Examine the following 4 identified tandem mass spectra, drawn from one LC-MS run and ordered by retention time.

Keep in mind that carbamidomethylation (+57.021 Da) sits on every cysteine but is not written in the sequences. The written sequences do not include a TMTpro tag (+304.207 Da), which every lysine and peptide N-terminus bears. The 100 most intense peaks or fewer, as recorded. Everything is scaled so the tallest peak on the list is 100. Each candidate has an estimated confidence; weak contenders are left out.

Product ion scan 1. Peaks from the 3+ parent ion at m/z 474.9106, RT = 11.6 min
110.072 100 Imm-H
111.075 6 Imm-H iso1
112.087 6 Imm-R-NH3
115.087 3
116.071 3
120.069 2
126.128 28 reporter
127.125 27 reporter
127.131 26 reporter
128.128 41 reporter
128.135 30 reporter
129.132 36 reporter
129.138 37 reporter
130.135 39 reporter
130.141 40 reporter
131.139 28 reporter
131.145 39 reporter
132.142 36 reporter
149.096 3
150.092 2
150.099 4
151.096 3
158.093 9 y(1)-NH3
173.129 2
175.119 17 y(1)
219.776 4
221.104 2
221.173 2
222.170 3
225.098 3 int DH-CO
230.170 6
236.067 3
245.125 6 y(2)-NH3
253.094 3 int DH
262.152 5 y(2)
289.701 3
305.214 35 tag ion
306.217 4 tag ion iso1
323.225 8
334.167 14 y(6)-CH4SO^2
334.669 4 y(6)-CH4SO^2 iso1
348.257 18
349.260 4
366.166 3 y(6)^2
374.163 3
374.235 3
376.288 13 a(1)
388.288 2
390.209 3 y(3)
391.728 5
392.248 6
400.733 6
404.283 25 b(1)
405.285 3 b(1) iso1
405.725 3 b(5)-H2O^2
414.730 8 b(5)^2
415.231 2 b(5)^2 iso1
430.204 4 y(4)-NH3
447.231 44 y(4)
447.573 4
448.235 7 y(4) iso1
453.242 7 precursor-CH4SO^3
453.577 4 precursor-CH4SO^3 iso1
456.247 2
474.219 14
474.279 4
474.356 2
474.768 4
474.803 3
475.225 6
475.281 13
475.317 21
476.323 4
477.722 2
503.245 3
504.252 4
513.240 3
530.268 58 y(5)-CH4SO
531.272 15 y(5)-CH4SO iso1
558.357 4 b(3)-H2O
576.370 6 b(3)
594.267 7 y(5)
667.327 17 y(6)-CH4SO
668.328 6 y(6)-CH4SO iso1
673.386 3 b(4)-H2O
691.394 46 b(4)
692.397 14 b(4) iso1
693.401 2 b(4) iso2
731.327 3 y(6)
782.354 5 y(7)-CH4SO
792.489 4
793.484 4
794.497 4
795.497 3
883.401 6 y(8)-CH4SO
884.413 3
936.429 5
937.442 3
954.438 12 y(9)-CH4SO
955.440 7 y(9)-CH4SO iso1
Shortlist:
1) VATDHM[Oxidation]GQSR picked at isotope +1 (99%)
Modified residues: oxidation on M6

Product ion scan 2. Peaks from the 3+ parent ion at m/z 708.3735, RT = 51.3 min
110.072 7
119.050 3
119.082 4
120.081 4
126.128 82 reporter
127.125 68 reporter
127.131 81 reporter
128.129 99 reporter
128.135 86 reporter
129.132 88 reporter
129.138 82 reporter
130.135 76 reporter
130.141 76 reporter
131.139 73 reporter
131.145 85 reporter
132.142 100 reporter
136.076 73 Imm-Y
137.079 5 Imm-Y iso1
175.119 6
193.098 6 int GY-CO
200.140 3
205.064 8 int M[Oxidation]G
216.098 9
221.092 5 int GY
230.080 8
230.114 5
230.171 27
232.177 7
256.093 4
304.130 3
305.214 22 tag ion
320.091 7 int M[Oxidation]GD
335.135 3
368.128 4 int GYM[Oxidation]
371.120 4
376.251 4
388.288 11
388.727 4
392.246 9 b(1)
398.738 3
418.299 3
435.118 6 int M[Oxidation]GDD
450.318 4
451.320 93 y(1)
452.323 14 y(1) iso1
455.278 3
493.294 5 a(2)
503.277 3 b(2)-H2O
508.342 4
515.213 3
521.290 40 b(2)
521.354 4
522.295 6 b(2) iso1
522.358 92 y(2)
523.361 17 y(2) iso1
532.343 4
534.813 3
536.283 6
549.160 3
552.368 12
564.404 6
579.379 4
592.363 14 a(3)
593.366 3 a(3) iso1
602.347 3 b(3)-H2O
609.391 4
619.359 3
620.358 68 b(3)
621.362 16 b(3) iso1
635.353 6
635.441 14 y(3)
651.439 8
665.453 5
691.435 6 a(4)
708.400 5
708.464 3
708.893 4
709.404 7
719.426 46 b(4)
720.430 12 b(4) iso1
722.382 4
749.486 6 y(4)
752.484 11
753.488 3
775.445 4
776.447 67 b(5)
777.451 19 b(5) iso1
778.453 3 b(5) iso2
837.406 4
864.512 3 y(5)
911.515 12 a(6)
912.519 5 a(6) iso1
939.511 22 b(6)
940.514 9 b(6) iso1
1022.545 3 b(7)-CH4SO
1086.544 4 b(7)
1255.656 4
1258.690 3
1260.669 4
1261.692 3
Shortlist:
1) SEVVGYM[Oxidation]GDDNLAK picked at isotope +1 (99%)
Modified residues: oxidation on M7

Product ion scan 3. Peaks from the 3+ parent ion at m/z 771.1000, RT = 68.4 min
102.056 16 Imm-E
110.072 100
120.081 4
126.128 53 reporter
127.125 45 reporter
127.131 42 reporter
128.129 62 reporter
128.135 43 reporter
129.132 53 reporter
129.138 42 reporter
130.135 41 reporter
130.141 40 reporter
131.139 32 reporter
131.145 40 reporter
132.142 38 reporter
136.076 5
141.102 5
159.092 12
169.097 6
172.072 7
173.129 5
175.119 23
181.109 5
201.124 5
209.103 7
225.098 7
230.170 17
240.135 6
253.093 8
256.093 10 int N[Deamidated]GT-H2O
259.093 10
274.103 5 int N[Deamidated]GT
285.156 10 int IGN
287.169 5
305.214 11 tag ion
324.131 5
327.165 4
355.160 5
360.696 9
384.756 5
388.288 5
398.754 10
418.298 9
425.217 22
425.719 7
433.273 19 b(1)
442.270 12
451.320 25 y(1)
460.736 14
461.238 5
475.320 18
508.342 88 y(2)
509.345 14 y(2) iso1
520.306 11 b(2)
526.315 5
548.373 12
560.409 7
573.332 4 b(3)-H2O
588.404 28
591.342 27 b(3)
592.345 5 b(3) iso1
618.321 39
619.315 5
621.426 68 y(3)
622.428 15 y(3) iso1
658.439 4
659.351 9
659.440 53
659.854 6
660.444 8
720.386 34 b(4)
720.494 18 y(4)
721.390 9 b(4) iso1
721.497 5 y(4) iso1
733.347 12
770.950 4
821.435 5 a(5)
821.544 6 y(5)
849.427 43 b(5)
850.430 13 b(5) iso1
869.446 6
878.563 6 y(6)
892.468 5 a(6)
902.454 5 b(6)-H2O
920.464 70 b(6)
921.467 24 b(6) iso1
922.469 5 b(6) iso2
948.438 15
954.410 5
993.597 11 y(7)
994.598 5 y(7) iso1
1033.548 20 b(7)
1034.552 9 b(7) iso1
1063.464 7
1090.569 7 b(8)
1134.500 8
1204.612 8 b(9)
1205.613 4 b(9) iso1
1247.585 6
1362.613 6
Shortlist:
1) QSAEEAIGNLN[Deamidated]GTVIGK picked at isotope +1 (90%)
Modified residues: deamidation on N11

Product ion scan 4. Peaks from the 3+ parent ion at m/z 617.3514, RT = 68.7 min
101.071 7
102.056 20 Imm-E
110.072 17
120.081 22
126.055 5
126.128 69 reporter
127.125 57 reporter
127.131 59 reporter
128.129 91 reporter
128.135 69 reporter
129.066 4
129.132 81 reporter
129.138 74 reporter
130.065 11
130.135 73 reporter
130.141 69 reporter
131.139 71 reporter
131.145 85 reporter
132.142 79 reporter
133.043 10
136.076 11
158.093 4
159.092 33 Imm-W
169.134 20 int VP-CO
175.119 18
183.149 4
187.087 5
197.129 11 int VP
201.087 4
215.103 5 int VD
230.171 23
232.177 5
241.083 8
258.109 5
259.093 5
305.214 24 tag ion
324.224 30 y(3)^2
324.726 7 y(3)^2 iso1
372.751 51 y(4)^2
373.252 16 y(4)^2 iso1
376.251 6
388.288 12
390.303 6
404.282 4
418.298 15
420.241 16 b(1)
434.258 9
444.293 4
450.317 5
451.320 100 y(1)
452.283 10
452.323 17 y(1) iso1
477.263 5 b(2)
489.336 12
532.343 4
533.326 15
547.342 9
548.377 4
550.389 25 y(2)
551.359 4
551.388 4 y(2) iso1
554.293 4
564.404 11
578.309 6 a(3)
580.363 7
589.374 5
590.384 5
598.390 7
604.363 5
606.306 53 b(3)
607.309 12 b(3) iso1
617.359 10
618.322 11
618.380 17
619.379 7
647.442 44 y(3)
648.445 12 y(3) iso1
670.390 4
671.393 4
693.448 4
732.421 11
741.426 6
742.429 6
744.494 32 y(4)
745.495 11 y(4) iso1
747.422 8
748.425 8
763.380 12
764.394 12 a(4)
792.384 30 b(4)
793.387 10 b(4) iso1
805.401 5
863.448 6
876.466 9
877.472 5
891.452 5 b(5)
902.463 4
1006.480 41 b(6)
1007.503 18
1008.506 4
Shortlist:
1) DGEWVDVPPVK picked at isotope +1 (99%)
Modified residues: only the fixed ones

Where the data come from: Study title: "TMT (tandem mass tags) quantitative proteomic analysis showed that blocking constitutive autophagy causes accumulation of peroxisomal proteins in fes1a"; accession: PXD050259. Biological source: Arabidopsis thaliana. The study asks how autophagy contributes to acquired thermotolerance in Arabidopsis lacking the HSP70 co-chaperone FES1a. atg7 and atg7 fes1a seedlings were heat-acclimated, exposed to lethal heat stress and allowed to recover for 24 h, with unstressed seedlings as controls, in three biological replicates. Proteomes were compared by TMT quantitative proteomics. Recorded for this sample: material: seedlings; medium: MS solid medium. Protease used: trypsin. Which instrument and fragmentation? Q Exactive HF and HCD.